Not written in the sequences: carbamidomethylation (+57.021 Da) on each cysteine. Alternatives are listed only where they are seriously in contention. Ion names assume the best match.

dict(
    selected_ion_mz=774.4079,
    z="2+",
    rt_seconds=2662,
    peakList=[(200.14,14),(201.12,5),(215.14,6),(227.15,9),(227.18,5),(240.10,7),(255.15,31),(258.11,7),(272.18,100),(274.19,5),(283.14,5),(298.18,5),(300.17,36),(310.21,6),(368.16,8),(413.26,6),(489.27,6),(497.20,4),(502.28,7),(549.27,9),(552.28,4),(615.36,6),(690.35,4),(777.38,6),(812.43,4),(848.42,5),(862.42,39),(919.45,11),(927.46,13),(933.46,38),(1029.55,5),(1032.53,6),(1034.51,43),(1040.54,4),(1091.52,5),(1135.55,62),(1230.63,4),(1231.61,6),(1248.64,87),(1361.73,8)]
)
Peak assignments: y2 = 274.19 | y4 = 502.28 | y5 = 615.36 | y7 = 862.42 | y9 = 1034.51 | y10 = 1135.55 | y11 = 1248.64 | y12 = 1361.73 | b2 = 300.17 | b3 = 413.26 | b8 = 933.46 | y11-18 = 1230.63 | y11-17 = 1231.61 | a2 = 272.18 | internal LT = 215.14 | internal IL = 227.18
Assignment: WILTTASCLNNVR
Confidence: high, 99%
Modifications: only the fixed ones
Theoretical neutral mass: 1546.7926 Da
Precursor error: +5.6 ppm
Matched intensity: 72%
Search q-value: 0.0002
From protein: Chymotrypsin BII-like (LOC113520178, A0ABM3N4F6)
Apparently also in the isolation window: EQQEIAASWDLEK [z=2] - b2 = 258.11 | y6 = 777.38 | y7 = 848.42 | y8 = 919.45 | y9 = 1032.53

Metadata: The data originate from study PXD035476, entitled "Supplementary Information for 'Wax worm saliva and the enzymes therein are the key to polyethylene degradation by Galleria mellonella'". Source species: Galleria mellonella. Recorded for this sample: material: saliva; time: larva; medium: beeswax. The proteins had been digested by trypsin. Which instrument? Q Exactive HF.